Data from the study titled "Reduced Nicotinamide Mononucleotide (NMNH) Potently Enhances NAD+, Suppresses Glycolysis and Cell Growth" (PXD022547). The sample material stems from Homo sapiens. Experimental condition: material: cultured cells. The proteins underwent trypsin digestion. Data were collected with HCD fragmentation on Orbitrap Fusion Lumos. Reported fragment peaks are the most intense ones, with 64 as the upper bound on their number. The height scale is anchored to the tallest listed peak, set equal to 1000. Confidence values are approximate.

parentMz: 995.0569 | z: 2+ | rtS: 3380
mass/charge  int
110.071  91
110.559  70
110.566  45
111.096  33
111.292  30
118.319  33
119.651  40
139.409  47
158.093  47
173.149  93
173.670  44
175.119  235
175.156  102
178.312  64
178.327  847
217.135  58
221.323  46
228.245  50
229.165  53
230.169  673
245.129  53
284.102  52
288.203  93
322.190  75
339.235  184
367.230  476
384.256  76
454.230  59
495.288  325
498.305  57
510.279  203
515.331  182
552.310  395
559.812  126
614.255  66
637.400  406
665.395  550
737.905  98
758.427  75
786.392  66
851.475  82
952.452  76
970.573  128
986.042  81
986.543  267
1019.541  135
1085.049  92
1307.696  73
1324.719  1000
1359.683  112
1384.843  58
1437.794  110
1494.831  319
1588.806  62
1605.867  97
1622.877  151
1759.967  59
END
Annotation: y1 = 175.119, y2 = 288.203, y4 = 515.331, y6 = 758.427, y8 = 970.573, y11 = 1324.719, y12 = 1437.794, y13 = 1494.831, y14 = 1622.877, b1 = 367.230, b2 = 495.288, b3 = 552.310, b4 = 665.395, b7 = 1019.541, b7²⁺ = 510.279, b8²⁺ = 559.812, b11²⁺ = 737.905, b12 = 1588.806, b13²⁺ = 851.475, y1-NH3 = 158.093, y3-NH3 = 384.256, y4-NH3 = 498.305, y11-NH3 = 1307.696, y14-NH3 = 1605.867, b12-NH3²⁺ = 786.392, a1 = 339.235, a4 = 637.400, prec-H2O²⁺ = 986.042, prec-NH3²⁺ = 986.543, PQEV internal = 454.230, immonium H = 110.071, tag ion = 230.169
Plausible peptides:
  [+229.1629]-HQGLPQEVLNENLLR: 99%
Elemental formula: C84[13C]4H146N25[15N]O26
Monoisotopic mass: 1988.1006 Da
Error: -0.7 ppm
Share of listed intensity explained: 75%
Bond coverage: 11 of 14
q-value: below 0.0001
Observed mass: 1988.099 Da
Order not fixed by the main ion series: P5-E7, N10-E11